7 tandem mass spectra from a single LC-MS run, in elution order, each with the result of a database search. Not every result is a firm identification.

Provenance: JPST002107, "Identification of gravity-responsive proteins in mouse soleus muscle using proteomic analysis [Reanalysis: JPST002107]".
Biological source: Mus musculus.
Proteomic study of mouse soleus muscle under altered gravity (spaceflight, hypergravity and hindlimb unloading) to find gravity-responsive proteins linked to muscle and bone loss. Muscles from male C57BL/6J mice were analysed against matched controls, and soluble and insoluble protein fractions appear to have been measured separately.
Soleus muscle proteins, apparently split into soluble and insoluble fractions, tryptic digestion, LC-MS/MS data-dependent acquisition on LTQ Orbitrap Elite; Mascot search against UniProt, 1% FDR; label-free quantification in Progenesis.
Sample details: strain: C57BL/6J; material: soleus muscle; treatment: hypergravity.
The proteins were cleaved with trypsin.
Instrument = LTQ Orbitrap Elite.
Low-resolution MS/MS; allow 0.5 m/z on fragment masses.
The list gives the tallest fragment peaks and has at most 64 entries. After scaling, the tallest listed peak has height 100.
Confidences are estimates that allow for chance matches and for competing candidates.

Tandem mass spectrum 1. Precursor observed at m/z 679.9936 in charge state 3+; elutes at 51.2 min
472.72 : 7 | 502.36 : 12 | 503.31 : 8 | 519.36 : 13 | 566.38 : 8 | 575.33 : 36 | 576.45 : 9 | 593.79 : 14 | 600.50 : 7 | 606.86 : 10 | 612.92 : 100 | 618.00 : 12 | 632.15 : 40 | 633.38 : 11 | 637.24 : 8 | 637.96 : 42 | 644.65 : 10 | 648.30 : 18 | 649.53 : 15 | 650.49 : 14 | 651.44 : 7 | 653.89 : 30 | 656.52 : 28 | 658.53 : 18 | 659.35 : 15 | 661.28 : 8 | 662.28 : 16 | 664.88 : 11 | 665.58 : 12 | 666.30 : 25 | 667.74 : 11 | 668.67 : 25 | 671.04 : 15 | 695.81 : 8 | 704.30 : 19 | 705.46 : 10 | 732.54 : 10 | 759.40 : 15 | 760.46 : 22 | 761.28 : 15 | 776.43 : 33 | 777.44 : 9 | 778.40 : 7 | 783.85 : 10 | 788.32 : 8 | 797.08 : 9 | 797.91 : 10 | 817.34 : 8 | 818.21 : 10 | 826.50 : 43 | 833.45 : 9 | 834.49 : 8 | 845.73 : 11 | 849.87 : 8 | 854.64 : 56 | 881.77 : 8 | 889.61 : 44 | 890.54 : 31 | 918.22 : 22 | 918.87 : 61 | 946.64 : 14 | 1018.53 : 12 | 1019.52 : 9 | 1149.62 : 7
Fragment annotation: y4 (519.36); y5 +E (648.30); y6 +Q (776.43); y7 +L (889.61); y8 +E (1018.53); y11++ +EK[Carbamidomethyl]M (732.54); y12++ +E (797.08); y13++ +D (854.64); y14++ +K (918.87); y14+++ (612.92); b6 (704.30); b10++ (632.15); b11++ +Q (695.81); b12++ +E (760.46); b15++ +MQL (946.64); y6-NH3 (759.40); b6 isotope (705.46); y6 isotope (777.44); y7 isotope (890.54); y8 isotope (1019.52)
Proposed sequence: AMKDEEK[Carbamidomethyl]MELQEMQLK
Probability: 0.40
Also possible: AMKDEEKM[Carbamidomethyl]ELQEMQLK [0.20]; AMKDEE[Carbamidomethyl]KMELQEMQLK [0.05]
Same sequence; the site is what is uncertain.
Neutral mass: 2036.959 Da

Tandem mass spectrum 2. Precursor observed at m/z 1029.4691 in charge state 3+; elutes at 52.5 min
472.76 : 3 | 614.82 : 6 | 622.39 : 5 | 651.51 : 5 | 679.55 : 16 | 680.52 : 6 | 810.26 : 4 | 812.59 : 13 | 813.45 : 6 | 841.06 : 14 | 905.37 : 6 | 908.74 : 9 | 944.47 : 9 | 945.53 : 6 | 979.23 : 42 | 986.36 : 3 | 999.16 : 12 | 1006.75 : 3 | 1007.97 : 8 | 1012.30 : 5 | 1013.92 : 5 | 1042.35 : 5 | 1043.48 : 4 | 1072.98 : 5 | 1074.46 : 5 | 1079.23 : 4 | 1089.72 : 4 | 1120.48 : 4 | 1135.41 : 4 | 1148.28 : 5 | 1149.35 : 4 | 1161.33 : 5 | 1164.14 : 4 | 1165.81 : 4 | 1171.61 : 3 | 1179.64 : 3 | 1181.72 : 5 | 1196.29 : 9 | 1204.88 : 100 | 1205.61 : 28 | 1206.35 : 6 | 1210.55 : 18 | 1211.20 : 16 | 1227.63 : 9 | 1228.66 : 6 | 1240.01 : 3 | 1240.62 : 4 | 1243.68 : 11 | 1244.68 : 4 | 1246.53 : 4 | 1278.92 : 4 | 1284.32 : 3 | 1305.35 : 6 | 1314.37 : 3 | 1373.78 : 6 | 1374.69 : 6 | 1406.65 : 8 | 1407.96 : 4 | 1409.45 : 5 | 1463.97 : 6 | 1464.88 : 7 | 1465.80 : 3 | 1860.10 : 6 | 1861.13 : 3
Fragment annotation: y10 (944.47); y10++ (472.76); y13 +PGE (1227.63); y17++ (812.59); y18++ +G (841.06); y24++ (1148.28); y25++ +P[Oxidation] (1204.88); y29++ (1373.78); b8 (679.55); b12 (1074.46); b15 +GFQ (1406.65); b20 (1860.10); b21++ +P (979.23); y13-NH3 (1210.55); b8 isotope (680.52); y10 isotope (945.53); y13 isotope (1228.66); b20 isotope (1861.13)
Proposed sequence: GLP[Oxidation]GPP[Oxidation]GAP[Oxidation]GPQGFQGPP[Oxidation]GEPGEPGGSGP[Oxidation]M[Oxidation]GPR
Probability: 0.25
Also possible: GLP[Oxidation]GPP[Oxidation]GAPGP[Oxidation]QGFQGPP[Oxidation]GEPGEP[Oxidation]GGSGPM[Oxidation]GPR [0.05]; GLP[Oxidation]GPP[Oxidation]GAPGP[Oxidation]QGFQGPP[Oxidation]GEPGEP[Oxidation]GGSGP[Oxidation]MGPR [0.05]
Same sequence; the site is what is uncertain.
Neutral mass: 3085.385 Da

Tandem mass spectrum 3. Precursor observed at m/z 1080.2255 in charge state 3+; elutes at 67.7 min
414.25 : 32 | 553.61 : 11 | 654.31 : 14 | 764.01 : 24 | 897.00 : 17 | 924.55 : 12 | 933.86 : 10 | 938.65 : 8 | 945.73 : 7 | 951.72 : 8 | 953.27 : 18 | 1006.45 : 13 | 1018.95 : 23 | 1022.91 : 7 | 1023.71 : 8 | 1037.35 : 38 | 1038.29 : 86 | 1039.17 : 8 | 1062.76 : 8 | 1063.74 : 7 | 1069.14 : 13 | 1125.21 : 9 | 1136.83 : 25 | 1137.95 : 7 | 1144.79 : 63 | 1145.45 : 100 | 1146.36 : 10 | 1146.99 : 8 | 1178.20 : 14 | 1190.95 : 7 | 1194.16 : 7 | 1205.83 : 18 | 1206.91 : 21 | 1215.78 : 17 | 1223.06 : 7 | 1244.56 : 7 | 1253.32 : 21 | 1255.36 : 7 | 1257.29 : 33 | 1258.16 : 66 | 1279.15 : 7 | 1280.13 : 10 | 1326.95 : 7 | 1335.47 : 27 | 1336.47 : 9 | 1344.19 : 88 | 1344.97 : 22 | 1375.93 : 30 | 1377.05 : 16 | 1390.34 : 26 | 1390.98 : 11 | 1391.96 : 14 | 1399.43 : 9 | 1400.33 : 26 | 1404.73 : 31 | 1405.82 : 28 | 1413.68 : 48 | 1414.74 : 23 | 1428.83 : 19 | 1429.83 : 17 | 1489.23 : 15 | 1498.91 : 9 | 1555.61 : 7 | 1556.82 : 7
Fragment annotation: y4 (414.25); y22++ (1038.29); y24++ +GR (1144.79); y29++ (1400.33); y30++ +G (1428.83); y33++ +GPV (1555.61); y33+++ (1037.35); b23++ (1069.14); b32-H2O++ (1489.23); b30++ or b15-H2O (1413.68)
Proposed sequence: EGPVGLP[Oxidation]GIDGRP[Oxidation]GPIGPAGPRGEAGNIGFP[Oxidation]GPK
Probability: 0.35
Neutral mass: 3237.655 Da

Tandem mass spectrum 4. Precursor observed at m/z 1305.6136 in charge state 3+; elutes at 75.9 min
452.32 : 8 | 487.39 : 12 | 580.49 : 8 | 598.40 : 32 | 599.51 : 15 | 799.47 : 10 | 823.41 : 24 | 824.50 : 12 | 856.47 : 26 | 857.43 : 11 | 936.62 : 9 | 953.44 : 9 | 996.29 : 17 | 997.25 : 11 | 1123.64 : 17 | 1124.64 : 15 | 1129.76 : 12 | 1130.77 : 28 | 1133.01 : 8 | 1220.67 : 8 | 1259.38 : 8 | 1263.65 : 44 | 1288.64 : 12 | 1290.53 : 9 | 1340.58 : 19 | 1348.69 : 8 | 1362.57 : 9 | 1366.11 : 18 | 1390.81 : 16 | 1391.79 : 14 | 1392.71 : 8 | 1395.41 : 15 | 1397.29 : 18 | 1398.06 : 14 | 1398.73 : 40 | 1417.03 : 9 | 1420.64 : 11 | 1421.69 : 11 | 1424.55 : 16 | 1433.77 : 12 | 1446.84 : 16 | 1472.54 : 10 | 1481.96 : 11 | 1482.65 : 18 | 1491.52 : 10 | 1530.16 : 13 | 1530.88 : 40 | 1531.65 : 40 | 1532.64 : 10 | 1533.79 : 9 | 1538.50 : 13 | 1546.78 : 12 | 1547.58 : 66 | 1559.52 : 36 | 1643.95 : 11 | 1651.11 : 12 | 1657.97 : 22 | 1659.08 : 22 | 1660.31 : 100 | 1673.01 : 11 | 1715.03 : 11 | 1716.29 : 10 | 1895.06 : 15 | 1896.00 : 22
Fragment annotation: y5 (598.40); y7 +PQ (823.41); y8 +L (936.62); y18++ (996.29); y21++ +PP[Oxidation]G (1129.76); y29++ (1481.96); y30++ +P (1530.16); y35++ (1715.03); b5 (487.39); b9 (799.47); b10 +G (856.47); b11 +P (953.44); b13 +P[Oxidation]G (1123.64); b14 +P (1220.67); b16 +P[Oxidation]G (1390.81); b19 +PP[Oxidation]G (1657.97); b33++ (1546.78); y5-H2O (580.49); b31++ or y28-NH3++ (1417.03); y5 isotope (599.51); y7 isotope (824.50); b10 isotope (857.43); b13 isotope (1124.64); b16 isotope (1391.79); b19 isotope (1659.08)
Proposed sequence: GRTGDSGPAGPP[Oxidation]GPP[Oxidation]GPP[Oxidation]GPP[Oxidation]GPPSGGYDFSFLPQPPQEK
Probability: 0.35
Neutral mass: 3913.819 Da

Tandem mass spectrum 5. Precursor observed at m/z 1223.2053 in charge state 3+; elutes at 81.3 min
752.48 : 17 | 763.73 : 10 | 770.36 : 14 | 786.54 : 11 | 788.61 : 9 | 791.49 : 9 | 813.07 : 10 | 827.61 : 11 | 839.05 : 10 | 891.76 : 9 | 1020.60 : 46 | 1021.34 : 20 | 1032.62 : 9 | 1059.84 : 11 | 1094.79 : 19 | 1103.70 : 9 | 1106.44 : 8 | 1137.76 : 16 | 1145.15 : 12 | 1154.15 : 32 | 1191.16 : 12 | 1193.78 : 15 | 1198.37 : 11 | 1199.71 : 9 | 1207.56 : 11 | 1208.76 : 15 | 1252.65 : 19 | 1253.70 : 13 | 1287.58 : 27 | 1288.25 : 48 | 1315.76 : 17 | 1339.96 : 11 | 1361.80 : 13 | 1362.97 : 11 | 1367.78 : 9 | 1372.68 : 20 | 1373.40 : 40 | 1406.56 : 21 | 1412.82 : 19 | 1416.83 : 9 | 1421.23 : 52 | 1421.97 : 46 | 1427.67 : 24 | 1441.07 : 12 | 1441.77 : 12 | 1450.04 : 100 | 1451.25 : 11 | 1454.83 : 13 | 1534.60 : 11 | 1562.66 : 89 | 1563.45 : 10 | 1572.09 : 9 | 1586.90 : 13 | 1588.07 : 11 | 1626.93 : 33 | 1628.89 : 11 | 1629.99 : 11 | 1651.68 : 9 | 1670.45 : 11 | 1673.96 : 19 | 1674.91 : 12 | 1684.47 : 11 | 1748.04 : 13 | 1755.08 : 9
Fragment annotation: y6 (786.54); y9 +FGF (1137.76); y10 +D (1252.65); y14 (1586.90); y15 +S (1673.96); y19++ (1020.60); y22++ +PP[Oxidation]G (1154.15); y27++ (1372.68); y28++ +P (1421.23); y29++ +G (1450.04); y32++ +GPA (1562.66); b9 (770.36); b10 +G (827.61); b13 +PP[Oxidation]G (1094.79); b16 +PP[Oxidation]G (1361.80); b18 +PP[Oxidation] (1572.09); b19 +G (1628.89); b28++ (1208.76); b30++ +DF (1339.96); y12-H2O (1454.83); b9-H2O (752.48); b32++ or b17-NH3 (1441.77); y10 isotope (1253.70); b16 isotope (1362.97); y14 isotope (1588.07); b19 isotope (1629.99); y15 isotope (1674.91)
Proposed sequence: GSQGSQGPAGPP[Oxidation]GPP[Oxidation]GPP[Oxidation]GPP[Oxidation]GVSGGGYDFGFEGDFYR
Probability: 0.30
Neutral mass: 3666.594 Da

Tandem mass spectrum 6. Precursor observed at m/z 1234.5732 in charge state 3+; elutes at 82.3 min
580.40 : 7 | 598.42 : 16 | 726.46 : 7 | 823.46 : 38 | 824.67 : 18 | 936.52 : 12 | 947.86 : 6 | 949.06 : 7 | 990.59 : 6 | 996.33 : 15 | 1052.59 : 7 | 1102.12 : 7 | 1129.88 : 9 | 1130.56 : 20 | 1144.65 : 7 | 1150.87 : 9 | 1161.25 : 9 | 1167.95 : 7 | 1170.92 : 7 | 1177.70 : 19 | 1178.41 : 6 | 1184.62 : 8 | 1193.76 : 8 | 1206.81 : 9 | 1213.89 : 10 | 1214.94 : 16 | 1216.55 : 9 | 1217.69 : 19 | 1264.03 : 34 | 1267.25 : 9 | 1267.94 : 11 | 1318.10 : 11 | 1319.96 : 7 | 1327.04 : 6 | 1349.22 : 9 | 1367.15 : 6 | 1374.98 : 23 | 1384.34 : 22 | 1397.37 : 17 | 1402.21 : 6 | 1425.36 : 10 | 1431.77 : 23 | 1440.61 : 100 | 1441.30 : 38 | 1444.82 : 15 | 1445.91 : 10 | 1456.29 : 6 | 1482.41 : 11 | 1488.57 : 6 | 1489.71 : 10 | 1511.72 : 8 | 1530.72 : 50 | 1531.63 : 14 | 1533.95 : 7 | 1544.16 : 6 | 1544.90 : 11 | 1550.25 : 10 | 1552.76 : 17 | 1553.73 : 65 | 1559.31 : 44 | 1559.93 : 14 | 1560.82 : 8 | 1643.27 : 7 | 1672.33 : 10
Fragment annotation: y5 (598.42); y6 +Q (726.46); y7 +P (823.46); y8 +L (936.52); y10 +SF (1170.92); y17++ (947.86); y18++ +P (996.33); y21++ +PP[Oxidation]G (1129.88); y23++ +P[Oxidation]G (1214.94); y28++ (1425.36); y30++ +PP[Oxidation] (1530.72); y33++ +PAG (1643.27); b14 (1177.70); b17 +PP[Oxidation]G (1444.82); b31++ (1440.61); b33++ +PQ (1552.76); y5-H2O (580.40); b30-H2O++ (1374.98); b17 isotope (1445.91)
Proposed sequence: TGDSGPAGPP[Oxidation]GPP[Oxidation]GPP[Oxidation]GPP[Oxidation]GPPSGGYDFSFLPQPPQEK
Probability: 0.30
Neutral mass: 3700.698 Da

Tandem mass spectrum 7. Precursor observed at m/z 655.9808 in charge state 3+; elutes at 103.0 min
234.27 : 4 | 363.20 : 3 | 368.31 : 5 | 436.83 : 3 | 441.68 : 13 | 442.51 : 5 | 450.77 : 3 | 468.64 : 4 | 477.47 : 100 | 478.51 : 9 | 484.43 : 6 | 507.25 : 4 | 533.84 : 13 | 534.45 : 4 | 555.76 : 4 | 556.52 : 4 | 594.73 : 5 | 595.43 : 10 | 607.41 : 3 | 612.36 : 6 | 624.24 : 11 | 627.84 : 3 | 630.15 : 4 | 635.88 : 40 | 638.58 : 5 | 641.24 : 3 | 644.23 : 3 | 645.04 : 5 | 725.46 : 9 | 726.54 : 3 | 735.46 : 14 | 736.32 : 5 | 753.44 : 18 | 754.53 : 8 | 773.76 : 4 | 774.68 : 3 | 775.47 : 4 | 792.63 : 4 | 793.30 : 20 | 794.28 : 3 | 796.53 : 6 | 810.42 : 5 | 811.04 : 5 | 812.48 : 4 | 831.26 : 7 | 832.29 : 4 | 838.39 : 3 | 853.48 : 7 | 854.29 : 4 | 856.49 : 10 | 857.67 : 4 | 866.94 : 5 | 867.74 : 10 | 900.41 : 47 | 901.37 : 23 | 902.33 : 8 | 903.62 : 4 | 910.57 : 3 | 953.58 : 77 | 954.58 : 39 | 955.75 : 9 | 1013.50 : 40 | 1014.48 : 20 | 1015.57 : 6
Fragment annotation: y2 +SK (234.27); y4 +HI (484.43); y5 +Q (612.36); y6 +L (725.46); y7 +M (856.49); y8 +P (953.58); y8++ (477.47); y9++ +L (533.84); b6 (753.44); b7 +F (900.41); b8 +L (1013.50); b8++ (507.25); b9++ +P (555.76); b13++ (810.42); b14++ +I (866.94); y5-NH3 (595.43); a5 (624.24); y6 isotope (726.54); b6 isotope (754.53); y7 isotope (857.67); b7 isotope (901.37); y8 isotope (954.58); b8 isotope (1014.48)
Proposed sequence: M[Oxidation]MD[Dehydrated]FETFLPMLQHISK
Probability: 0.30
Also possible: M[Oxidation]MDFE[Dehydrated]TFLPMLQHISK [0.20]; M[Oxidation]MDFET[Dehydrated]FLPMLQHISK [0.20]; MM[Oxidation]DFE[Dehydrated]TFLPMLQHISK [0.10]
Same sequence; the site is what is uncertain.
Source protein: Myosin light chain 3 (Myl3, P09542) | Neutral mass: 1964.921 Da